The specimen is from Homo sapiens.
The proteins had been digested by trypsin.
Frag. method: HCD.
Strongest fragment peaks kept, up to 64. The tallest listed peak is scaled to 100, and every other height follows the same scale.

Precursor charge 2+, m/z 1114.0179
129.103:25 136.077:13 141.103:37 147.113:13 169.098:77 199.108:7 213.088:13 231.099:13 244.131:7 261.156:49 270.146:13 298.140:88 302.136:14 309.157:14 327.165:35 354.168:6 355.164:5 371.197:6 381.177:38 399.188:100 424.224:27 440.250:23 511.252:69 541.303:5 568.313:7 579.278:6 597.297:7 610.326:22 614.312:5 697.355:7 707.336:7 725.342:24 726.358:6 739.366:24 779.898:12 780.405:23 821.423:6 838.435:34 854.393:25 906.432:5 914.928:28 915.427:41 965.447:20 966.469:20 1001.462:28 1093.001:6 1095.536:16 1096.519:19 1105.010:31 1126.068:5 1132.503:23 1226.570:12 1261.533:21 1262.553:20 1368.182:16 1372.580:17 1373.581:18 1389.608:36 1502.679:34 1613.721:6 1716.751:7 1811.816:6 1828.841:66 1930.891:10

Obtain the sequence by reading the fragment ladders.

In neutral form, the 2+ precursor at m/z 1114.0179 has a mass of 2226.021 Da.

y series read C-terminus first; origin at water plus a proton (19.018):
y1 147.113: +128.095 = K
y2 261.156: +114.043 = N
y3 424.224: +163.068 = Y
y4 511.252: +87.028 = S
y5 610.326: +99.074 = V
y6 739.366: +129.040 = E
y7 854.393: +115.027 = D
y8 1001.462: +147.069 = F
y9 1132.503: +131.041 = M
y10 1261.533: +129.030 = E
y11 1389.608: +128.075 = Q
y12 1502.679: +113.071 = L/I
y? 1828.841: +326.162 = a stretch that the mass alone does not identify
Mass difference, last y ion to MH+: 398.19 = a stretch that the mass alone does not identify

Stepping through the b ions from the N-terminus, beginning from a proton (1.007):
b2 169.098: +168.091 = a gap, perhaps A + P
b3 298.140: +129.042 = E
b4 399.188: +101.048 = T
b6 597.297: +198.109 = a gap, perhaps P + T
b7 725.342: +128.045 = Q
b8 838.435: +113.093 = L/I
b10 1095.536: +257.101 = a gap, perhaps A + W, or C(+57.02) + P, or E + Q
b11 1226.570: +131.034 = M

These singly charged ions give only part of the sequence: <gap 168.091>ET<gap 198.109>QLQEMFDEVSYNK. L is written for L/I.

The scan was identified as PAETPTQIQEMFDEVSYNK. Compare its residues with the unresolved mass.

PA accounts for the 168.091 gap (calc. 168.090).
PT accounts for the 198.109 gap (calc. 198.100).
The whole peptide comes to 2226.015 Da, against 2226.021 measured.

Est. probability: 99%
Annotated peaks: 147.113 = y1 +K, 261.156 = y2 +N, 424.224 = y3 +Y, 511.252 = y4 +S, 610.326 = y5 +V, 739.366 = y6 +E, 854.393 = y7 +D, 1001.462 = y8 +F, 1132.503 = y9 +M, 1261.533 = y10 +E, 1389.608 = y11 +Q, 1502.679 = y12 +I, 1828.841 = y15 +PTQ, 914.928 = y15(2+), 965.447 = y16(2+) +T, 169.098 = b2 +PA, 298.140 = b3 +E, 399.188 = b4 +T, 597.297 = b6 +PT, 725.342 = b7 +Q, 838.435 = b8 +I, 1095.536 = b10 +QE, 1226.570 = b11 +M, 129.103 = y1-H2O, 244.131 = y2-NH3, 1372.580 = y11-NH3, 1613.721 = y13-NH3, 1811.816 = y15-NH3, 381.177 = b4-H2O, 579.278 = b6-H2O, 707.336 = b7-H2O, 141.103 = a2, 270.146 = a3, 697.355 = a7, 1105.010 = parent-H2O(2+), 199.108 = TP internal, 213.088 = ET-H2O internal, 231.099 = ET internal, 302.136 = AET internal, 309.157 = PTQ-H2O internal, 327.165 = PTQ internal, 440.250 = PTQI internal, 568.313 = PTQIQ internal, 136.077 = immonium Y, 915.427 = y15(2+) isotope, 1373.581 = y11-NH3 isotope